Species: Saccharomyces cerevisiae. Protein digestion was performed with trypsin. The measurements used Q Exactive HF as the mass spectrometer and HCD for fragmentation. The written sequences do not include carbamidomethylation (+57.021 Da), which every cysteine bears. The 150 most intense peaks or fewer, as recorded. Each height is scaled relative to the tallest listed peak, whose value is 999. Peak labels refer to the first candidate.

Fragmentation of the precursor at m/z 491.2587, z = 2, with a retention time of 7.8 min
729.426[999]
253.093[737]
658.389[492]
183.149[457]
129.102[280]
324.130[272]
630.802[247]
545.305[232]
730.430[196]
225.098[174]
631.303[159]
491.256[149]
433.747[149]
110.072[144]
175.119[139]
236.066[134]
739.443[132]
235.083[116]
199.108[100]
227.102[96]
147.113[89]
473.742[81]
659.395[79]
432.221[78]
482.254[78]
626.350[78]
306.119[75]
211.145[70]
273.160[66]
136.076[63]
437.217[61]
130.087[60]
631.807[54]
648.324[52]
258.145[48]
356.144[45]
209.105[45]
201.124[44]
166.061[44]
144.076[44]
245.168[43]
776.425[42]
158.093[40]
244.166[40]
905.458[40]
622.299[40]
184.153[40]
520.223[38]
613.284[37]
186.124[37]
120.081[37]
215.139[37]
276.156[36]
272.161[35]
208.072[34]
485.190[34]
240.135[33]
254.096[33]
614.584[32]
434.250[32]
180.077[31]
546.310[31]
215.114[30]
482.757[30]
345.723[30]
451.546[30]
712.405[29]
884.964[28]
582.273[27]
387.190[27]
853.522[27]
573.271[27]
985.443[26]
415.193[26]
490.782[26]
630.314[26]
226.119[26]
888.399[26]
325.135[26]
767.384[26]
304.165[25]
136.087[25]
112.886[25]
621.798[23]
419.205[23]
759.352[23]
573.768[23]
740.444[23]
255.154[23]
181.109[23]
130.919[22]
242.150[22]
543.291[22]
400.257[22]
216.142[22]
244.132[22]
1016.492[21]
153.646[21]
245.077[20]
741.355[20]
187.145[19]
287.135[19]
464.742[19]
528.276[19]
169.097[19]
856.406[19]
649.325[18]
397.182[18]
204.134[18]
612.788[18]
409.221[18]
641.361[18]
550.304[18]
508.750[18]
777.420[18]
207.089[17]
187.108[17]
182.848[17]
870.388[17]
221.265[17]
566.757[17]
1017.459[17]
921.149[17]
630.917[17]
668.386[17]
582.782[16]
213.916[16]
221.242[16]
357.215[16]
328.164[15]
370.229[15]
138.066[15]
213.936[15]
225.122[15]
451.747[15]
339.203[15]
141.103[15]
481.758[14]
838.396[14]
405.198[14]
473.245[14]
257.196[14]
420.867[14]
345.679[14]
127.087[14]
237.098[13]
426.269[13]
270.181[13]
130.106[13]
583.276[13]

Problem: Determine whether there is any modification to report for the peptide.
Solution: None.

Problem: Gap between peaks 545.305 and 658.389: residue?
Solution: The interval measures 113.084 and matches leucine or isoleucine (L/I), residue mass 113.084.

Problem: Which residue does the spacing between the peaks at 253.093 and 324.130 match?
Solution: The separation is 71.037, consistent with alanine (A) at residue mass 71.037.

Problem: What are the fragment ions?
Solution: [(110.072, "Imm-H"), (158.093, "y1-NH3"), (175.119, "y1"), (181.109, "internal HA-CO"), (209.105, "internal HA"), (225.098, "a2"), (235.083, "b2-H2O"), (242.150, "internal LQ"), (253.093, "b2"), (254.096, "b2 iso1"), (287.135, "y2-NH3"), (304.165, "y2"), (306.119, "b3-H2O"), (324.130, "b3"), (325.135, "b3 iso1"), (409.221, "a4"), (415.193, "y3-NH3"), (419.205, "b4-H2O"), (426.269, "internal ALLQ"), (432.221, "y3"), (433.747, "y7(2+)"), (434.250, "y7(2+) iso1"), (437.217, "b4"), (482.254, "prec-H2O(2+)"), (482.757, "prec-H2O(2+) iso1"), (528.276, "y4-NH3"), (545.305, "y4"), (546.310, "y4 iso1"), (550.304, "b5"), (641.361, "y5-NH3"), (658.389, "y5"), (659.395, "y5 iso1"), (712.405, "y6-NH3"), (729.426, "y6"), (730.430, "y6 iso1")]

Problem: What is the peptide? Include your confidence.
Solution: DHALLQER
Assignment confidence: 0.99

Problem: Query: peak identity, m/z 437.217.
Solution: mz=437.217; ion=b4; description=the first 4 residues (DHAL), charge 1+

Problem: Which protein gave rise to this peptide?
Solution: Aspartate--tRNA ligase, cytoplasmic (DPS1, P04802), residues 488 to 495.